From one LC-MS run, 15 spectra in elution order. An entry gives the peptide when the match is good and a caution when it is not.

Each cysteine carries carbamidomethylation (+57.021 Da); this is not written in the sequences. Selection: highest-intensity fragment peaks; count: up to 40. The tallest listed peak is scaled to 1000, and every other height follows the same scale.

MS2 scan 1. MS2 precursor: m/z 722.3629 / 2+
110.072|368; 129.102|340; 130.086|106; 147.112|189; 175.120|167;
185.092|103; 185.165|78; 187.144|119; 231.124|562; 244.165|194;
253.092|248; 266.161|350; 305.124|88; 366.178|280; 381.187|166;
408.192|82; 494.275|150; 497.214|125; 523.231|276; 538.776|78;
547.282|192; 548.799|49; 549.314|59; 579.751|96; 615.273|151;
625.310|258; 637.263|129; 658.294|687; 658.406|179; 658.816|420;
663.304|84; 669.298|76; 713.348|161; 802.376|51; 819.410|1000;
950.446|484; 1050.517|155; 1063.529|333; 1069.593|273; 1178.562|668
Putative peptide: KHDIMPGNVNYR
Assignment confidence: very likely, 90%
Runners-up: none
Fragment assignments:
- 110.072: H immonium
- 175.120: y1
- 253.092: internal-HD
- 266.161: b2
- 366.178: internal-HDI
- 381.187: b3
- 494.275: b4
- 497.214: internal-HDIM
- 625.310: b5
- 713.348: p-H2O²⁺
- 802.376: y7-NH3
- 819.410: y7
- 950.446: y8
- 1063.529: y9
- 1178.562: y10

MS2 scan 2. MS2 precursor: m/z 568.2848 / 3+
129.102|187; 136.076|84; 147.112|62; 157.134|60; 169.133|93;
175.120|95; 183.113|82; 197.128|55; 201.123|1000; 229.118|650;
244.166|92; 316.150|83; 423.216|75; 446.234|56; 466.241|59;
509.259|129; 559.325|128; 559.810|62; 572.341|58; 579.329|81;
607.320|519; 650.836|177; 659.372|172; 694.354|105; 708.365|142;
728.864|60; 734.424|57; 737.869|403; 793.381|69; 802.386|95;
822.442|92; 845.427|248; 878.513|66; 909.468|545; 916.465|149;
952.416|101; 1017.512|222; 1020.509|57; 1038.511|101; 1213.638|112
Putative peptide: VESSSPVTAHEIQYR
Assignment confidence: near certain, 99%
Runners-up: none
Fragment assignments:
- 136.076: Y immonium
- 169.133: internal-PV-CO
- 175.120: y1
- 197.128: internal-PV
- 201.123: a2
- 229.118: b2
- 316.150: b3
- 423.216: y6²⁺
- 466.241: y3
- 509.259: y8²⁺
- 579.329: y4
- 607.320: y10²⁺
- 650.836: y11²⁺
- 694.354: y12²⁺
- 708.365: y5
- 728.864: y13-H2O²⁺
- 737.869: y13²⁺
- 793.381: y14-H2O²⁺
- 802.386: y14²⁺
- 845.427: y6
- 916.465: y7
- 1017.512: y8
- 1213.638: y10

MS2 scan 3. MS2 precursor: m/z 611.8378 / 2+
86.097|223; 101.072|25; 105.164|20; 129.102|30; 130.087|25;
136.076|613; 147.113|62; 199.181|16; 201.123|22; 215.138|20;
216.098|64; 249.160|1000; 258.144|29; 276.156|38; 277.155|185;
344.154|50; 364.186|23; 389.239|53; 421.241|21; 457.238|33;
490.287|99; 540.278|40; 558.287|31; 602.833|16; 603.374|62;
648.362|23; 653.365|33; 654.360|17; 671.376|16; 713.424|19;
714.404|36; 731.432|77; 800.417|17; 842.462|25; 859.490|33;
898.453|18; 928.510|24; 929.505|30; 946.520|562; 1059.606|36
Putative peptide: YISQQLTLEK
Assignment confidence: near certain, 99%
Runners-up: none
Fragment assignments:
- 86.097: L/I immonium
- 101.072: Q immonium
- 129.102: y1-H2O
- 130.087: y1-NH3
- 136.076: Y immonium
- 147.113: y1
- 201.123: internal-IS
- 215.138: internal-LT
- 216.098: internal-SQ
- 249.160: a2
- 258.144: y2-H2O
- 276.156: y2
- 277.155: b2
- 344.154: internal-SQQ
- 364.186: b3
- 389.239: y3
- 421.241: y7-H2O²⁺
- 457.238: internal-ISQQ
- 490.287: y4
- 602.833: p-H2O²⁺
- 603.374: y5
- 713.424: y6-H2O
- 714.404: y6-NH3
- 731.432: y6
- 842.462: y7-NH3
- 859.490: y7
- 928.510: y8-H2O
- 929.505: b8-H2O
- 946.520: y8
- 1059.606: y9

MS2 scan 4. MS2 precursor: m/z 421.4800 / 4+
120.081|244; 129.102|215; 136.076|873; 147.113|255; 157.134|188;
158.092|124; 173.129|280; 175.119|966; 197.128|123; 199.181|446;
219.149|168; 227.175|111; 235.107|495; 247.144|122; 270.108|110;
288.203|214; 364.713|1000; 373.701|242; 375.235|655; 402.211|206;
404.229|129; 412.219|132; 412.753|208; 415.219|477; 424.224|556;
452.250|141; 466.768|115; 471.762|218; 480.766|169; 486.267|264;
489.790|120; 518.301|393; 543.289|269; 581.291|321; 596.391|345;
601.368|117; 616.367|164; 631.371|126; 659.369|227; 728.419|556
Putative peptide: TGHSLLHTLYGQSLR
Assignment confidence: very likely, 90%
Runners-up: none
Fragment assignments:
- 136.076: Y immonium
- 158.092: y1-NH3
- 175.119: y1
- 199.181: internal-LL-CO
- 227.175: internal-LL
- 288.203: y2
- 373.701: b7²⁺
- 375.235: y3
- 415.219: b8-H2O²⁺
- 424.224: b8²⁺
- 471.762: b9-H2O²⁺
- 480.766: b9²⁺
- 486.267: y4-NH3
- 543.289: y5-NH3

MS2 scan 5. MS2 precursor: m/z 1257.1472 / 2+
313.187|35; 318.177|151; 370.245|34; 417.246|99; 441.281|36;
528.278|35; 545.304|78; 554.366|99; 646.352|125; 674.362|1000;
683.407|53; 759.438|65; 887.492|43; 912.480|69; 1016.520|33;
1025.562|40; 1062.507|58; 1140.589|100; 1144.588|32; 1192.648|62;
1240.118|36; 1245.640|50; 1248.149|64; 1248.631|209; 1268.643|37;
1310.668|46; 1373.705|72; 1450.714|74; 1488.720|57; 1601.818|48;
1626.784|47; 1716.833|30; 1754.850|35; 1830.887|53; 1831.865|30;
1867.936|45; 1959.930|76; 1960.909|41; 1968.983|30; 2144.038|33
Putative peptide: KIQAIENDLDQTQEQLTQVNGK
Assignment confidence: near certain, 99%
Runners-up: none
Fragment assignments:
- 313.187: internal-IQA
- 318.177: y3
- 370.245: b3
- 417.246: y4
- 441.281: b4
- 528.278: y5-NH3
- 545.304: y5
- 554.366: b5
- 646.352: y6
- 683.407: b6
- 759.438: y7
- 887.492: y8
- 912.480: b8
- 1025.562: b9
- 1140.589: b10
- 1144.588: y10
- 1245.640: y11
- 1248.149: p-H2O²⁺
- 1248.631: p-NH3²⁺
- 1268.643: b11
- 1373.705: y12
- 1488.720: y13
- 1601.818: y14
- 1626.784: b14
- 1716.833: y15
- 1754.850: b15
- 1830.887: y16
- 1867.936: b16
- 1959.930: y17
- 1968.983: b17
- 2144.038: y19

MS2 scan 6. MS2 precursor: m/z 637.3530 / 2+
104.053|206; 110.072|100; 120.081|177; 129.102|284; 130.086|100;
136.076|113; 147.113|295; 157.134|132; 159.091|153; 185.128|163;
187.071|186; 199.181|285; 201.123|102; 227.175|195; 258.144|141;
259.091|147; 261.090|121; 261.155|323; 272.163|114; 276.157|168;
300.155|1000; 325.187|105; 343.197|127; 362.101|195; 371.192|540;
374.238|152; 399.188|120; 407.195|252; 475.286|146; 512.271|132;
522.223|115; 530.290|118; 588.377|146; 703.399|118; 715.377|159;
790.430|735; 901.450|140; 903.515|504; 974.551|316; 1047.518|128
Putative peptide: ADLAISDLTINK
Assignment confidence: near certain, 99%
Runners-up: none
Fragment assignments:
- 129.102: y1-H2O
- 130.086: y1-NH3
- 147.113: y1
- 157.134: internal-LA-CO
- 185.128: internal-LA
- 187.071: b2
- 201.123: internal-IS
- 261.155: y2
- 272.163: a3
- 300.155: b3
- 343.197: y6-H2O²⁺
- 371.192: b4
- 374.238: y3
- 475.286: y4
- 588.377: y5
- 703.399: y6
- 790.430: y7
- 903.515: y8
- 974.551: y9

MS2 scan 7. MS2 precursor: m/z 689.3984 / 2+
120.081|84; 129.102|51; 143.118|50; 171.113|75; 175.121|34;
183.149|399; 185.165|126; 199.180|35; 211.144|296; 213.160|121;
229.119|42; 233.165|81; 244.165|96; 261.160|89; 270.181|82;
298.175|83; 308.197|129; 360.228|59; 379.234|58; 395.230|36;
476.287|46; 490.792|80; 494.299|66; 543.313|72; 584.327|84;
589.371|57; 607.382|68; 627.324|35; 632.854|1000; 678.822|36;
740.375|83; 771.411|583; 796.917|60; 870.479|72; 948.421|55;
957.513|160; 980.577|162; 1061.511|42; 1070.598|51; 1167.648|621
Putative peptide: LPPLSVPLGGTGNR
Assignment confidence: near certain, 99%
Runners-up: none
Fragment assignments:
- 143.118: internal-LG-CO
- 171.113: internal-LG
- 175.121: y1
- 183.149: a2
- 211.144: b2
- 298.175: internal-PLS
- 308.197: b3
- 395.230: internal-PPLS
- 494.299: internal-PPLSV
- 584.327: y12²⁺
- 589.371: b6-H2O
- 607.382: b6
- 632.854: y13²⁺
- 771.411: y8
- 870.479: y9
- 957.513: y10
- 1070.598: y11
- 1167.648: y12

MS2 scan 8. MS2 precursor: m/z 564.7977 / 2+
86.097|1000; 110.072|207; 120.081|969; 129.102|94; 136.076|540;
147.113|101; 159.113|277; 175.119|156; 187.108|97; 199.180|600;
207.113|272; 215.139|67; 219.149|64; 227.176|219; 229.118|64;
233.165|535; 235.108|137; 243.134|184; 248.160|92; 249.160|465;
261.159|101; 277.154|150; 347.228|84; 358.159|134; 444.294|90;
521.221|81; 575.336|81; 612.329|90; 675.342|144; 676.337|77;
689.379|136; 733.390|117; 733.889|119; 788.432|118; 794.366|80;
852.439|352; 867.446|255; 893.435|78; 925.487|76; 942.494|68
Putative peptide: SVEAFTSFIK
Assignment confidence: long shot, 35%
Runners-up: none
Fragment assignments:
- 86.097: L/I immonium
- 120.081: F immonium
- 129.102: y1-H2O
- 147.113: y1
- 159.113: a2
- 187.108: b2
- 942.494: y8

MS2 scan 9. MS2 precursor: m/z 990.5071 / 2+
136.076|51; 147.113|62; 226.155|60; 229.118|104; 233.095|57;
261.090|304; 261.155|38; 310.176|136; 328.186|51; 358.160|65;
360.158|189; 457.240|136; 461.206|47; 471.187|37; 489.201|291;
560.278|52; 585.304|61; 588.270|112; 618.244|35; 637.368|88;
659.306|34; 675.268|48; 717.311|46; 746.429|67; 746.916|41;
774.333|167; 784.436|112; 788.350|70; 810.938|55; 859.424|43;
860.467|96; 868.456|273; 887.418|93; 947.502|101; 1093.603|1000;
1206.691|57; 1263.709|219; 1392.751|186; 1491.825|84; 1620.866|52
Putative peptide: MEVEVEGIPKPSVQFYK
Assignment confidence: near certain, 99%
Runners-up: none
Fragment assignments:
- 136.076: Y immonium
- 147.113: y1
- 226.155: internal-PK
- 229.118: internal-EV
- 233.095: a2
- 261.090: b2
- 310.176: y2
- 328.186: internal-VEV
- 358.160: internal-EVE
- 360.158: b3
- 457.240: y3
- 461.206: a4
- 471.187: b4-H2O
- 489.201: b4
- 560.278: a5
- 585.304: y4
- 588.270: b5
- 637.368: internal-PKPSVQ
- 717.311: b6
- 774.333: b7
- 810.938: y14²⁺
- 859.424: a8
- 860.467: y15²⁺
- 868.456: y7
- 887.418: b8
- 1093.603: y9
- 1206.691: y10
- 1263.709: y11
- 1392.751: y12
- 1491.825: y13
- 1620.866: y14

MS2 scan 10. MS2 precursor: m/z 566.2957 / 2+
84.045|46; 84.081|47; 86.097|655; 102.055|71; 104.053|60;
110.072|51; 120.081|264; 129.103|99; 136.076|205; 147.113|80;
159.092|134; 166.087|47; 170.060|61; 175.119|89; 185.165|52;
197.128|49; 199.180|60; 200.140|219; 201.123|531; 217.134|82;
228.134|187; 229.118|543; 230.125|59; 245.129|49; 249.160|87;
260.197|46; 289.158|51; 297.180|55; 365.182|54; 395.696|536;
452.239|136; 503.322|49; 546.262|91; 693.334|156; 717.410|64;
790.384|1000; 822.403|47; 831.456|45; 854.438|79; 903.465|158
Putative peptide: KDGIEEEIAK
Assignment confidence: long shot, 25%
Runners-up: none
Fragment assignments:
- 84.045: E-H2O immonium
- 84.081: K-NH3 immonium
- 86.097: L/I immonium
- 102.055: E immonium
- 129.103: y1-H2O
- 147.113: y1
- 200.140: y2-H2O
- 201.123: y2-NH3
- 831.456: y7

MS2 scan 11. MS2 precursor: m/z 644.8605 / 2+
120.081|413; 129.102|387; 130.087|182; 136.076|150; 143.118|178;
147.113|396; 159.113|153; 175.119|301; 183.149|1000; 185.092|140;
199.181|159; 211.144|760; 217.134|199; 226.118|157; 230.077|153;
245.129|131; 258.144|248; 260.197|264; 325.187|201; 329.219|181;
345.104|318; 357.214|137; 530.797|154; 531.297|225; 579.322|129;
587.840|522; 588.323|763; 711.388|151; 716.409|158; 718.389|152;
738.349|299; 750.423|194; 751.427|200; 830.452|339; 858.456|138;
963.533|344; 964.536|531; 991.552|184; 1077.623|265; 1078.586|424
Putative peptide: LPSTDAVLTMLK
Assignment confidence: very likely, 90%
Runners-up: none
Fragment assignments:
- 129.102: y1-H2O
- 130.087: y1-NH3
- 147.113: y1
- 183.149: a2
- 211.144: b2
- 260.197: y2
- 530.797: y10-H2O²⁺
- 579.322: y11-H2O²⁺
- 588.323: y11²⁺
- 991.552: y9
- 1078.586: y10

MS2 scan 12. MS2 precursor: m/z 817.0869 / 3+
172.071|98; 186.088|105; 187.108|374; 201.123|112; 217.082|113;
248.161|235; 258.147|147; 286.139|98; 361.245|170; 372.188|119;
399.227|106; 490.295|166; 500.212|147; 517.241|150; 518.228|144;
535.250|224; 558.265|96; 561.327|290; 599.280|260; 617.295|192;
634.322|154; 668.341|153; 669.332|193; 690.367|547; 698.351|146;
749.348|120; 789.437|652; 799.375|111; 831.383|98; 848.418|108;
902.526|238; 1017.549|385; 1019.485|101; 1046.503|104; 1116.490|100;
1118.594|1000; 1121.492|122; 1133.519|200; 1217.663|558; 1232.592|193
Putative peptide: SVANYVDVNGNVVTDLVEAEITK
Assignment confidence: near certain, 99%
Runners-up: none
Fragment assignments:
- 172.071: internal-NG
- 186.088: internal-AN
- 187.108: b2
- 201.123: internal-VT
- 217.082: internal-TD
- 248.161: y2
- 258.147: b3
- 361.245: y3
- 372.188: b4
- 517.241: b5-H2O
- 518.228: b5-NH3
- 535.250: b5
- 561.327: y5
- 617.295: b6-NH3
- 634.322: b6
- 690.367: y6
- 749.348: b7
- 789.437: y7
- 831.383: b8-NH3
- 848.418: b8
- 902.526: y8
- 1017.549: y9
- 1019.485: b10
- 1116.490: b11-NH3
- 1118.594: y10
- 1133.519: b11
- 1217.663: y11
- 1232.592: b12

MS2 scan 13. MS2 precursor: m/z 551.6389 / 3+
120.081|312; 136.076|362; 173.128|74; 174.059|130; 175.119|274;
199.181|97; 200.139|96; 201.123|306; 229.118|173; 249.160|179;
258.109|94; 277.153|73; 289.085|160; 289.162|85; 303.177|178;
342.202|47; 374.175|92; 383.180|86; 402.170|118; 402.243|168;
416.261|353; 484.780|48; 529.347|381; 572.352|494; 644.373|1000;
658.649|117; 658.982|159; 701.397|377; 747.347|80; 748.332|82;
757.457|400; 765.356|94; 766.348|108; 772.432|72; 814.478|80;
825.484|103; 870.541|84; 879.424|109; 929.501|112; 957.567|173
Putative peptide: LYGNTFSLIDLLQR
Assignment confidence: near certain, 99%
Runners-up: none
Fragment assignments:
- 120.081: F immonium
- 136.076: Y immonium
- 173.128: internal-SL-CO
- 175.119: y1
- 201.123: internal-SL
- 229.118: internal-ID
- 249.160: a2
- 277.153: b2
- 303.177: y2
- 342.202: internal-LID
- 416.261: y3
- 529.347: y4
- 644.373: y5
- 757.457: y6
- 765.356: b7-H2O
- 766.348: b7-NH3
- 870.541: y7
- 879.424: b8-NH3
- 957.567: y8

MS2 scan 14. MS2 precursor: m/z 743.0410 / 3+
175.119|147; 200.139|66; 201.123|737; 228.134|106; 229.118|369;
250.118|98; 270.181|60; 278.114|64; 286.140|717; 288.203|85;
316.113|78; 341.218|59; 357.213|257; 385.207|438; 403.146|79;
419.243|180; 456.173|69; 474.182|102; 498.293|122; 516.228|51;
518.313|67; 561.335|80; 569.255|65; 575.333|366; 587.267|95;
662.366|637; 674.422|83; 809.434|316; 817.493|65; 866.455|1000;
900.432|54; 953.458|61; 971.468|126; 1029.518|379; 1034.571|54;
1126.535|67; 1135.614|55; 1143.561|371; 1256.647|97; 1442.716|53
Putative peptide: DIGVISAEDALNYGFSGVMLR
Assignment confidence: near certain, 99%
Runners-up: none
Fragment assignments:
- 175.119: y1
- 200.139: internal-LN-CO
- 201.123: a2
- 228.134: internal-LN
- 229.118: b2
- 250.118: internal-NY-CO
- 270.181: internal-IGV
- 278.114: internal-NY
- 286.140: b3
- 288.203: y2
- 316.113: internal-AED
- 357.213: a4
- 385.207: b4
- 403.146: internal-SAED
- 419.243: y3
- 498.293: b5
- 518.313: y4
- 575.333: y5
- 662.366: y6
- 809.434: y7
- 866.455: y8
- 900.432: b9
- 953.458: b10-H2O
- 971.468: b10
- 1029.518: y9
- 1126.535: y10-NH3
- 1143.561: y10
- 1256.647: y11
- 1442.716: y13

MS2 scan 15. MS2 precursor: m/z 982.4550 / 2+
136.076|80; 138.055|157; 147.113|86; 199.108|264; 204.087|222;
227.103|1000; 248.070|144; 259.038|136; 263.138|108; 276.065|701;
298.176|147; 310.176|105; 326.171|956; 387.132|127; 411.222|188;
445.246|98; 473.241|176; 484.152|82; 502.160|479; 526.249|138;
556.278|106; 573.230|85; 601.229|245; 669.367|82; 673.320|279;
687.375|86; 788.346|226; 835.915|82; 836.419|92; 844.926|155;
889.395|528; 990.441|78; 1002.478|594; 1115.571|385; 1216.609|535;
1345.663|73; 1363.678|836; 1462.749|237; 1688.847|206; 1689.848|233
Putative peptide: DCPEVFTLLTDFDTYK
Assignment confidence: near certain, 99%
Runners-up: none
Fragment assignments:
- 136.076: Y immonium
- 147.113: y1
- 199.108: internal-PE-CO
- 227.103: internal-PE
- 248.070: a2
- 276.065: b2
- 310.176: y2
- 326.171: internal-PEV
- 387.132: internal-CPE
- 411.222: y3
- 473.241: internal-PEVF
- 484.152: b4-H2O
- 502.160: b4
- 526.249: y4
- 573.230: a5
- 601.229: b5
- 673.320: y5
- 687.375: internal-PEVFTL
- 788.346: y6
- 835.915: y14-H2O²⁺
- 836.419: y14-NH3²⁺
- 844.926: y14²⁺
- 889.395: y7
- 1002.478: y8
- 1115.571: y9
- 1216.609: y10
- 1345.663: y11-H2O
- 1363.678: y11
- 1462.749: y12
- 1688.847: y14
- 1689.848: y14 13C

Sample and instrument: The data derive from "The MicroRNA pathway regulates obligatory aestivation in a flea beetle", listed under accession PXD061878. The sample comes from Psylliodes chrysocephalus. Whole bodies of four females pooled, urea/thiourea extraction, chloroform/methanol precipitation, trypsin digestion in RapiGest, C18 StageTip cleanup; nano-LC reversed phase on Q Exactive HF, data-dependent top-10 HCD, label-free quantification in MaxQuant. Conditions of this sample: material: whole body, adult females (pool of 4). Digested with trypsin. Fragmentation mode: HCD.